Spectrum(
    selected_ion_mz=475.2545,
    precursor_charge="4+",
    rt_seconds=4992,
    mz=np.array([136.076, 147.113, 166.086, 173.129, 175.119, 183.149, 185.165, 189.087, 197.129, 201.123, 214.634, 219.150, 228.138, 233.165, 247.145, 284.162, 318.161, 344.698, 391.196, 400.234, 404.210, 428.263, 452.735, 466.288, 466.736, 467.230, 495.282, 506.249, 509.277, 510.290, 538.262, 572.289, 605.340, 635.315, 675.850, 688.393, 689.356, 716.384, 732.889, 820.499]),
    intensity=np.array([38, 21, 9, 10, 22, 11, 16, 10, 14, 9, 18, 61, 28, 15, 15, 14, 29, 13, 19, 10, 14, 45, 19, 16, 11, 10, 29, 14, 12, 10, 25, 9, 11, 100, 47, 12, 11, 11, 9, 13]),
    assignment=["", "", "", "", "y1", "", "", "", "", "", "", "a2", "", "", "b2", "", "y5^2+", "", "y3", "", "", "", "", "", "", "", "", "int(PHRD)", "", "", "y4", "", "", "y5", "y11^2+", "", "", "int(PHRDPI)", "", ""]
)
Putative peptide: FVTSLPHRDPIPFSER (prob. 0.90)
Modifications: none
Molecular formula: C87H132N24O24
Calculated mass: 1896.9846 Da
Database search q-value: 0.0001
Precursor neutral mass: 1896.989 Da

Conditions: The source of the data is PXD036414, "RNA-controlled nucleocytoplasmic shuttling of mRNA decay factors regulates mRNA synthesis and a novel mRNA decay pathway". The sample was prepared from Saccharomyces cerevisiae. The sample: treatment: anti-FLAG pull-down (bait Xrn1-FLAG); extract: SDS-PAGE in-gel tryptic digest. The proteins underwent trypsin digestion. The instrument was Q Exactive, and the fragmentation method was HCD.